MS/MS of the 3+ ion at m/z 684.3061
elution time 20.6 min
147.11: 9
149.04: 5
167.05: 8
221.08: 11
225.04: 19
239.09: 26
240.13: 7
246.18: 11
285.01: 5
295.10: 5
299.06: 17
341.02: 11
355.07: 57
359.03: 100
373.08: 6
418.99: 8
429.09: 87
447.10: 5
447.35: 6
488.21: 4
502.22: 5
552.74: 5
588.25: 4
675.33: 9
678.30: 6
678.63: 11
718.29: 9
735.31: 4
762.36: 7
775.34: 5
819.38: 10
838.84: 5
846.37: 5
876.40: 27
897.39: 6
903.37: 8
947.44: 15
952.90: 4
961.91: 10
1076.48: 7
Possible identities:
1. KEEDSEKEEAGGSGGGEEVK [0.99]
Calculated mass: 2049.8975 Da
Share of listed intensity explained: 33%
Precursor neutral mass: 2049.896 Da
Stretches of unproven order: E3-D4, S5-E6, G14-E17
Peak identities:
147.11: 9 y1
149.04: 5 none
167.05: 8 none
221.08: 11 none
225.04: 19 none
239.09: 26 none
240.13: 7 b2-H2O
246.18: 11 y2
285.01: 5 none
295.10: 5 none
299.06: 17 none
341.02: 11 none
355.07: 57 none
359.03: 100 none
373.08: 6 none
418.99: 8 none
429.09: 87 none
447.10: 5 none
447.35: 6 none
488.21: 4 b8(2+)
502.22: 5 b4
552.74: 5 b9(2+)
588.25: 4 b10(2+)
675.33: 9 y7
678.30: 6 precursor-H2O(3+)
678.63: 11 precursor-NH3(3+)
718.29: 9 b6
735.31: 4 none
762.36: 7 y8
775.34: 5 y16(2+)
819.38: 10 y9
838.84: 5 b17(2+)
846.37: 5 b7
876.40: 27 y10
897.39: 6 y18(2+)
903.37: 8 b18(2+)
947.44: 15 y11
952.90: 4 b19(2+)
961.91: 10 y19(2+)
1076.48: 7 y12

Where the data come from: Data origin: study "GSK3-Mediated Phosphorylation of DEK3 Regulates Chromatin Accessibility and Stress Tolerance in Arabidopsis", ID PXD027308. Derived from Arabidopsis thaliana. Sample conditions: material: seedling nuclei; time: 10 days old; genotype: DEK3 T313A-GFP (phospho-null); treatment: GFP immunoprecipitation; extract: anti-GFP pull-down of cross-linked nuclear extract. The protein sample was treated with trypsin for digestion. For these measurements the instrument was Q Exactive and fragmentation was done by HCD.